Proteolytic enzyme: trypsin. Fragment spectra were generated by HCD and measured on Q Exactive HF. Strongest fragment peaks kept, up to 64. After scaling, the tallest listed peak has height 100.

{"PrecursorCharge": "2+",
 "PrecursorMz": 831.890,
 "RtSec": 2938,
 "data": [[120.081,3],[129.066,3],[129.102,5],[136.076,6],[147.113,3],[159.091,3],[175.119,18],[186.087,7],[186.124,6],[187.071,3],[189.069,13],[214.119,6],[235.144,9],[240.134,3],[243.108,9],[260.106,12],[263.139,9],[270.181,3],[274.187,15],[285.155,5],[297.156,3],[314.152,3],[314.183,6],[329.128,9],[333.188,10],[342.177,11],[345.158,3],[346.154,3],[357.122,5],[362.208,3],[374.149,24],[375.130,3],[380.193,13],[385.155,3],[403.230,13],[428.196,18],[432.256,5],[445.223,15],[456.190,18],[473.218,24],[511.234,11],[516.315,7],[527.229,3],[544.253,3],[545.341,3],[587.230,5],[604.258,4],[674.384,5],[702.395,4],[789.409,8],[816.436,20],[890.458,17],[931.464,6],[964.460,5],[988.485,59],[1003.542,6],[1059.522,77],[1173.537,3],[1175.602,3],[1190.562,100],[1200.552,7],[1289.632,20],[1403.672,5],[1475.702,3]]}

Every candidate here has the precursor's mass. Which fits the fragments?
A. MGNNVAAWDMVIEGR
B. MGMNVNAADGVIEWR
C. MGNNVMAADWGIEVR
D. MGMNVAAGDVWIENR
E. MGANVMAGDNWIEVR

E, i.e. MGANVMAGDNWIEVR.

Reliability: high
Peak annotations:
| m/z | ion |
|---|---|
| 129.066 | internal-GA |
| 159.091 | immonium W |
| 175.119 | y1 |
| 186.087 | internal-AN |
| 186.124 | internal-NV-CO |
| 189.069 | b2 |
| 214.119 | internal-NV |
| 243.108 | internal-GAN |
| 260.106 | b3 |
| 274.187 | y2 |
| 285.155 | internal-ANV |
| 342.177 | internal-GANV |
| 345.158 | internal-NVM |
| 346.154 | a4 |
| 357.122 | b4-NH3 |
| 374.149 | b4 |
| 403.230 | y3 |
| 445.223 | a5 |
| 456.190 | b5-NH3 |
| 473.218 | b5 |
| 516.315 | y4 |
| 587.230 | b6-NH3 |
| 604.258 | b6 |
| 702.395 | y5 |
| 816.436 | y6 |
| 931.464 | y7 |
| 988.485 | y8 |
| 1059.522 | y9 |
| 1173.537 | y10-NH3 |
| 1190.562 | y10 |
| 1289.632 | y11 |
| 1403.672 | y12 |
Looks chimeric with: YVVAQANATVDADGNLTDELVSAR (3+), giving b2 263.139, y3 333.188, b3 362.208, y4 432.256, y5 545.341, y6 674.384, y7 789.409, y8 890.458, y9 1003.542, y14 1475.702